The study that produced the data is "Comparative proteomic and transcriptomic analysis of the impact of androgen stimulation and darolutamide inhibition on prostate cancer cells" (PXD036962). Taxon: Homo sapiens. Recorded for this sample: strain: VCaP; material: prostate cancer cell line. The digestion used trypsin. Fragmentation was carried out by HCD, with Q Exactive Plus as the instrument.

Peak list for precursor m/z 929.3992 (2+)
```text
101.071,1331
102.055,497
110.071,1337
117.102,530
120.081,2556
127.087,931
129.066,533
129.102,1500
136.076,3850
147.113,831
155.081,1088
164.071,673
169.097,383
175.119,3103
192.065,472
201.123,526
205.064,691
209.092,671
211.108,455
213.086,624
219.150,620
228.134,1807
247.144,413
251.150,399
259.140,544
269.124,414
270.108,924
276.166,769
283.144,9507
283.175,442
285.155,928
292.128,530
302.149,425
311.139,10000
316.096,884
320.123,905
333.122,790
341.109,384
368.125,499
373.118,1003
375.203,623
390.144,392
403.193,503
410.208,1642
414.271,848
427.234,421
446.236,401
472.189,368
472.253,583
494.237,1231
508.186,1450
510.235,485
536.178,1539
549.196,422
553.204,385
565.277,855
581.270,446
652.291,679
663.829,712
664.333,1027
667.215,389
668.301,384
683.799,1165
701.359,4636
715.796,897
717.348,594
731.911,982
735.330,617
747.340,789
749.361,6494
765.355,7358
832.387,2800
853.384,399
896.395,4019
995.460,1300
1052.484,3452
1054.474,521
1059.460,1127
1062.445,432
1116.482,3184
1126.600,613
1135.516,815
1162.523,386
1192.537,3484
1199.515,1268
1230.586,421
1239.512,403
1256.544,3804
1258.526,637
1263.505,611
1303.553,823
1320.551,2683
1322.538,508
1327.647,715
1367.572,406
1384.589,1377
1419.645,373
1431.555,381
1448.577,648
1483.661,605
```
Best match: YFVQGM[Oxidation]GYMPSASM[Oxidation]TR
Estimated confidence: 95%
Modified residues: oxidation on M6 and oxidation on M14; Formula: C80H120N20O25S3; Monoisotopic mass: 1856.7896 Da; Matched intensity: 60%; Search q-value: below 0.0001; Protein match: Protein NDRG1 (NDRG1, Q92597); Residues: 307-322; Taxon: Homo sapiens; Observed mass: 1856.784 Da
Assigned peaks: 175.119 is y1 +R, 276.166 is y2 +T, 510.235 is y4 +SM[Oxidation], 581.270 is y5 +A, 668.301 is y6 +S, 765.355 is y7 +P, 896.395 is y8 +M, 1059.460 is y9 +Y, 1116.482 is y10 +G, 1263.505 is y11 +M[Oxidation], 1320.551 is y12 +G, 311.139 is b2 +YF, 410.208 is b3 +V, 259.140 is y2-NH3, 446.236 is y4-CH4SO, 701.359 is y7-CH4SO, 747.340 is y7-H2O, 995.460 is y9-CH4SO, 1052.484 is y10-CH4SO, 1199.515 is y11-CH4SO, 1256.544 is y12-CH4SO, 1384.589 is y13-CH4SO, 1431.555 is y13-NH3, 715.796 is y13-H2O 2+, 1483.661 is y14-CH4SO, 283.144 is a2, 205.064 is internal GM[Oxidation], 219.150 is internal FV-CO, 228.134 is internal VQ, 247.144 is internal FV, 285.155 is internal VQG, 333.122 is internal QGM[Oxidation], 368.125 is internal M[Oxidation]GY, 375.203 is internal FVQ, 390.144 is internal QGM[Oxidation]G, 101.071 is Imm-Q, 120.081 is Imm-F, 136.076 is Imm-Y